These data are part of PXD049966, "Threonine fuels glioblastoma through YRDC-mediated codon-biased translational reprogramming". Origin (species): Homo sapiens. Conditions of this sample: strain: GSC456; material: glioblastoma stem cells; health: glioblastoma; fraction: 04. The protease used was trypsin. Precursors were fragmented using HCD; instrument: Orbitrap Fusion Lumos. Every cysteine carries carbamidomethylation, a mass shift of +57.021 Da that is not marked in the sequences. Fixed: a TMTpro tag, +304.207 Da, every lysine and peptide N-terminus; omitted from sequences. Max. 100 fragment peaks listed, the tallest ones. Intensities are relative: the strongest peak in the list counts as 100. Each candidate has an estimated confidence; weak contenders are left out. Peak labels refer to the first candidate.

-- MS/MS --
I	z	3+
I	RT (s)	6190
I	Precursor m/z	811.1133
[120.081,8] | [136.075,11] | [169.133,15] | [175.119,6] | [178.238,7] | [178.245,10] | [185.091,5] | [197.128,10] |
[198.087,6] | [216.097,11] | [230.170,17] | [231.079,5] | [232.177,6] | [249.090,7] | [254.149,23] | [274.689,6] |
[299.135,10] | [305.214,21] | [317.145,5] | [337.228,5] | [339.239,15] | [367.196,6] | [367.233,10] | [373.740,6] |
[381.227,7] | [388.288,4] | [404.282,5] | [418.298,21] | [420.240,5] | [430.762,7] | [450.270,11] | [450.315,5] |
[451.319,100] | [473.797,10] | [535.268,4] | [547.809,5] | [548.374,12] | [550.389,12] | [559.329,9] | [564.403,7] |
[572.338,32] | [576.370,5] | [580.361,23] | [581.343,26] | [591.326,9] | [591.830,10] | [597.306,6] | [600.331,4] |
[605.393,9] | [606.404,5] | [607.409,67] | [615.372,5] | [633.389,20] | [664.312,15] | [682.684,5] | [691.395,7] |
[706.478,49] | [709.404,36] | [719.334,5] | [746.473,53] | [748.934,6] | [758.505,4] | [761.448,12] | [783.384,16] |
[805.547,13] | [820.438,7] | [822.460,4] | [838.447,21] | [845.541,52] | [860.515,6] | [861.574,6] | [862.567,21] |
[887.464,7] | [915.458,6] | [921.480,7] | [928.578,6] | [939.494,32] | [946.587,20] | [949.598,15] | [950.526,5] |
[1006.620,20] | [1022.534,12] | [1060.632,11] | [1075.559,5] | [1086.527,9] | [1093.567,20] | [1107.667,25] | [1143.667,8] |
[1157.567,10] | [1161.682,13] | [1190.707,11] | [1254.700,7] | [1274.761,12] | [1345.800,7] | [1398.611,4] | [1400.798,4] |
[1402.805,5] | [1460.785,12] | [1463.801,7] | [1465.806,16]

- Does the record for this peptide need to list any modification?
  Yes. Modification entry: oxidation on M12.

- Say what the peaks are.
  y1 +K	451.319
y2 +E	580.361
y3 +E	709.404
y4 +E	838.447
y5 +T	939.494
y6 +M(+15.99)	1086.527
y7 +A	1157.567
b1 +I	418.298
b3 +GT	576.370
b4 +G	633.389
b5 +L	746.473
b6 +V	845.541
b7 +T	946.587
b8 +N	1060.632
b9 +T	1161.682
b10 +L	1274.761
b11 +A	1345.800
y3-H2O	691.395
y4-H2O	820.438
y5-H2O	921.480
y6-CH4SO	1022.534
y7-CH4SO	1093.567
b4-H2O	615.372
b7-H2O	928.578
b9-H2O	1143.667
a3	548.374
a4	605.393
GTG-H2O internal	198.087
GTG internal	216.097
TNT-H2O internal	299.135
TNT internal	317.145
tag ion	305.214

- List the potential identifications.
  IGTGLVTNTLAM(+15.99)TEEEK
Confidence in the match: confident, 99%
Alternatives: none

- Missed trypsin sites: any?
  The peptide contains none.

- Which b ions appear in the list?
  b1, b3, b4, b5, b6, b7, b8, b9, b10 and b11.

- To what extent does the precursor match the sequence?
  The calculated m/z comes out at 811.1130, for an error of +0.3 ppm.